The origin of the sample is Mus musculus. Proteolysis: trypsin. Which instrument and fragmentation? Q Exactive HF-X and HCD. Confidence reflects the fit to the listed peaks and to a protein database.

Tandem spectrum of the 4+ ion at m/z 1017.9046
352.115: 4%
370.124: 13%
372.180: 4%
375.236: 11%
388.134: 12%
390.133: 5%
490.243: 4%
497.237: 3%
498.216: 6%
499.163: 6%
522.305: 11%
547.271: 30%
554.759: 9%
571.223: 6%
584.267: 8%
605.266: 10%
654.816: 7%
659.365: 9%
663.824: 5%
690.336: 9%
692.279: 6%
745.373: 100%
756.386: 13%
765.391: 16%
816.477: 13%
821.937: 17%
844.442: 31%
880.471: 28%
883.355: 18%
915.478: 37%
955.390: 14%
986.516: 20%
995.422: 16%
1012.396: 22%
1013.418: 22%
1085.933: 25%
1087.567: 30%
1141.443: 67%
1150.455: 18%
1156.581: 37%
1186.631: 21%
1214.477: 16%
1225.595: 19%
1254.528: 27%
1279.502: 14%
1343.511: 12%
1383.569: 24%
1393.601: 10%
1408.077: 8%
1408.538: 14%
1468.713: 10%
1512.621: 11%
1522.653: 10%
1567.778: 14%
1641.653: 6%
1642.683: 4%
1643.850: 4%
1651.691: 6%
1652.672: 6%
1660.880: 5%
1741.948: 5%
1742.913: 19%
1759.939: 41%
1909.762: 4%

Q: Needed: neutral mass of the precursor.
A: Evaluating 4 × (m/z − 1.00728) gives 4067.589 Da.

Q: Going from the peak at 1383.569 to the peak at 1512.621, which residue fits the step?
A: The residue matching the gap of 129.052 is glutamate (E), residue mass 129.043.

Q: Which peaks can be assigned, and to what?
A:
mz,ion
375.236,y3 +SLR
522.305,y4 +F
659.365,y5 +H
1393.601,y11
1522.653,y12 +E
1651.691,y13 +E
1909.762,y15 +EE
955.390,y15(2+)
1214.477,y19(2+)
1343.511,y21(2+) +EE
490.243,b4
605.266,b5 +D
883.355,b7 +YD
1012.396,b8 +E
1141.443,b9 +E
571.223,b9(2+)
1254.528,b10 +L
1383.569,b11 +E
692.279,b11(2+)
1512.621,b12 +E
1641.653,b13 +E
1013.418,precursor-H2O(4+)
370.124,int(EEE-H2O)
388.134,int(EEE)
390.133,int(EEM)

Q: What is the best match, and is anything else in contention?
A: GRFEDYDEELEEEEEMEEEEEEEEEMSHFSLR (almost certain)

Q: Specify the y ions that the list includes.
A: y3, y4, y5, y11, y12, y13, y15, y19 and y21.